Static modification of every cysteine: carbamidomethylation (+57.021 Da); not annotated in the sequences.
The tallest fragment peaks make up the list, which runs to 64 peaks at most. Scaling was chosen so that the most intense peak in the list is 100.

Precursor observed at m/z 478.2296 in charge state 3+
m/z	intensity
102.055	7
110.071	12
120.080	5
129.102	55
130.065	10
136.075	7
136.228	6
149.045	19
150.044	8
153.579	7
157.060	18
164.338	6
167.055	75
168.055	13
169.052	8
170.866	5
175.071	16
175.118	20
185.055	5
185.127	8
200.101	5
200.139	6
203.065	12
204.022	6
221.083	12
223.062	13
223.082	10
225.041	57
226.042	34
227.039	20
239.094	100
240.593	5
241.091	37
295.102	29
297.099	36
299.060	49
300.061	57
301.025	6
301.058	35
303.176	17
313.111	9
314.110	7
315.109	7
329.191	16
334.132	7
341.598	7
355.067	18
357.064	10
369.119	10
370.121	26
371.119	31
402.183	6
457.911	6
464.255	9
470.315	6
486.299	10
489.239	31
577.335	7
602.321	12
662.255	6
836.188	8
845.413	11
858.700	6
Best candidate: SDEGAKGWIGEQR (very likely)
Mods: none
Elemental formula: C60H93N19O22
Error: -5.1 ppm
Backbone bonds with an ion: 6 of 12
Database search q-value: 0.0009
Protein match: Uncharacterized protein (NITMOv2_1429, A0A0K2GA59)
Residues: 229-241
Species: Nitrospira moscoviensis
Precursor neutral mass: 1431.667 Da
Order taken from the database: S1-D2, E3-K6, G7-W8, G10-E11
Peak labels: 102.06 is Imm-E; 175.07 is a2; 175.12 is y1; 185.06 is b2-H2O; 203.07 is b2; 303.18 is y2; 371.12 is b4-H2O; 489.24 is y4; 602.32 is y5; 845.41 is y7

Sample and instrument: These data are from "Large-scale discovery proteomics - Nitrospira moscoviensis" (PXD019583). Species: Nitrospira moscoviensis. Sample conditions: run type: fraction series; strain: M-1; genome: NZ_CP011801.1; material: cells; medium: NOB mineral salts medium with nitrite; setting: membrane bioreactor, steady state; extract: soluble protein fraction, high pH reversed-phase fractionated; fraction: high pH fraction 8. Enzyme used for proteolysis: trypsin. MS used: Q Exactive.